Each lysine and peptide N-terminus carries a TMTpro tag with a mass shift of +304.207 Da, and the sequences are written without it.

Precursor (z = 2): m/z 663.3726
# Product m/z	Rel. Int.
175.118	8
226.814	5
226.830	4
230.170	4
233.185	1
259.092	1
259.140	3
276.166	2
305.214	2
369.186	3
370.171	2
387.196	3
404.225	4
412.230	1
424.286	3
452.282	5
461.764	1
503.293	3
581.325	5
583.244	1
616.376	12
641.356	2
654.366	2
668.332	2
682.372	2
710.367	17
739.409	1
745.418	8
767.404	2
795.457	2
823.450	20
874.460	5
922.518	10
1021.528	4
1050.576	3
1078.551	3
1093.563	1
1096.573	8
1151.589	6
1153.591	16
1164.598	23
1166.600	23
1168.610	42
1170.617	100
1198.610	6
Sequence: FEELVQTR - 0.99
Modifications: only the fixed ones | Elemental formula: C53[13C]7H97N13[15N]2O18 | Precursor mass error: -0.4 ppm | Explained intensity: 31% | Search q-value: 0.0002 | Neutral mass: 1324.731 Da | Order not shown by the fragments: none
Matched peaks:
175.118  y(1)
259.140  y(2)-NH3
276.166  y(2)
305.214  cleaved tag
387.196  y(3)-NH3
404.225  y(3)
424.286  a(1)
452.282  b(1)
503.293  y(4)
581.325  b(2)
616.376  y(5)
654.366  precursor-H2O++
682.372  a(3)
710.367  b(3)
745.418  y(6)
795.457  a(4)
823.450  b(4)
874.460  y(7)
922.518  b(5)
1050.576  b(6)

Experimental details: Proteolysis: trypsin. Mass spectrometer: Orbitrap Fusion Lumos.